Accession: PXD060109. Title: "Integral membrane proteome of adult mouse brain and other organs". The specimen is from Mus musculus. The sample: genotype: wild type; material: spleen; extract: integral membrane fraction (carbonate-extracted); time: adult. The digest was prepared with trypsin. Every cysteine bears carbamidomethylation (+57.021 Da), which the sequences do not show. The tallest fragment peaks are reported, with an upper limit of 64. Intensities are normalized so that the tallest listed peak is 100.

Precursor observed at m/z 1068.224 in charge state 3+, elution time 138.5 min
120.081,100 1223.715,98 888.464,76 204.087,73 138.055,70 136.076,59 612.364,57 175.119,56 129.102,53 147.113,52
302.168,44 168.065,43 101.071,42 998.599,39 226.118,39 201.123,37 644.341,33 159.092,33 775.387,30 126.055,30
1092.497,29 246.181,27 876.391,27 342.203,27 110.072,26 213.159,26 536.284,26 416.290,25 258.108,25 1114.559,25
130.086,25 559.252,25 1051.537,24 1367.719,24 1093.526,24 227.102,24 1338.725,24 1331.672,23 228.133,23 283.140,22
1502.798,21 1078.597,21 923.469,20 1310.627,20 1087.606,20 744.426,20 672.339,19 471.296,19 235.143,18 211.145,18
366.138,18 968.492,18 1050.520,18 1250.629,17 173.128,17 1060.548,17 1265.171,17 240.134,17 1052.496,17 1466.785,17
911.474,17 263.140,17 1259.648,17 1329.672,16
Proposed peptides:
* KETVWMLPEFGQLASFDPQGGLQNIAVVK: 0.90
Modifications: none
Molecular formula: C147H228N36O42S
Intensity explained: 45%
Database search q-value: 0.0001
From protein: H-2 class II histocompatibility antigen, A-B alpha chain (H2-Aa, P14434)
Position in protein: 66-94
Neutral mass: 3201.650 Da
Order not shown by the fragments: K1-W5, P8-E9, F10-F16, P18-Q19, G21-I25
Peaks accounted for:
147.11	y1 +K
246.18	y2 +V
173.13	y3(2+) +V
416.29	y4 +A
471.30	y9(2+)
998.60	y10 +G
1223.72	y12 +PQ
612.36	y12(2+)
1338.73	y13 +D
644.34	b5
775.39	b6 +M
888.46	b7 +L
1114.56	b9 +PE
129.10	y1-H2O
130.09	y1-NH3
240.13	b2-H2O
968.49	b8-NH3
228.13	internal-GGL
283.14	internal-PQG
559.25	internal-PEFGQ
672.34	internal-PEFGQL
101.07	imm Q
120.08	imm F
159.09	imm W